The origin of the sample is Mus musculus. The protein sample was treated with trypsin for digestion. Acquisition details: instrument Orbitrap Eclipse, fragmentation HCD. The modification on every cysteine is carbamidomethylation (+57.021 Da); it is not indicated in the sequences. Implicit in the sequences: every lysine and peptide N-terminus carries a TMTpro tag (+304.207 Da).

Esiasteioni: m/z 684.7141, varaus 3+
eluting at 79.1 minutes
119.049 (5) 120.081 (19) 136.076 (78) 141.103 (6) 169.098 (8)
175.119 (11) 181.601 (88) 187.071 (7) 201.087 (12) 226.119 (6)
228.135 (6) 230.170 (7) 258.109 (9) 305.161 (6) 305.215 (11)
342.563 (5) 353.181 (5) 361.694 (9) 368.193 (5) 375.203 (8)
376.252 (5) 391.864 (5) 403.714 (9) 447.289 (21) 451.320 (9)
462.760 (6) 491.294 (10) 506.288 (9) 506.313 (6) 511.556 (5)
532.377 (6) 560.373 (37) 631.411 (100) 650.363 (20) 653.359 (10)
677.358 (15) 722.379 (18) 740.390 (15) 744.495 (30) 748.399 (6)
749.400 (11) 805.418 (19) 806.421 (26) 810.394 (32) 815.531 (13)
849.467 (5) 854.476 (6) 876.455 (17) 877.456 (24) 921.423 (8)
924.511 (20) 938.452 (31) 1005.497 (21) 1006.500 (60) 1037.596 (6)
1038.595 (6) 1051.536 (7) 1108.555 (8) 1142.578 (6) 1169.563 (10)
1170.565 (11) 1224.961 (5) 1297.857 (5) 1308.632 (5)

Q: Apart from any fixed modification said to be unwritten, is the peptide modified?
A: No modifications to list.

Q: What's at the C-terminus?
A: That is arginine (R).

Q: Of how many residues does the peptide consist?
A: Peptide length = 17 residues.

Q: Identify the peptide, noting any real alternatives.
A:
1. AALALAEGLQCGSALFR, probability 99%

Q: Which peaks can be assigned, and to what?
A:
631.411 → b4
560.373 → b3
810.394 → y7
938.452 → y8
744.495 → b5
447.289 → b2
650.363 → y6
120.081 → imm F
815.531 → b6
175.119 → y1
305.215 → tag ion
258.109 → int AEG
1108.555 → y10
921.423 → y8-NH3
1051.536 → y9
506.313 → y4
532.377 → a3
305.161 → y2-NH3
376.252 → b1
1308.632 → y12

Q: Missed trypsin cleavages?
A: It has none.

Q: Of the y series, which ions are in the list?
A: y1, y4, y6, y7, y8, y9, y10 and y12.

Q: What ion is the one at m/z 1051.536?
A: The m/z 1051.536 peak is y9, meaning the last 9 residues (LQCGSALFR), charge 1+.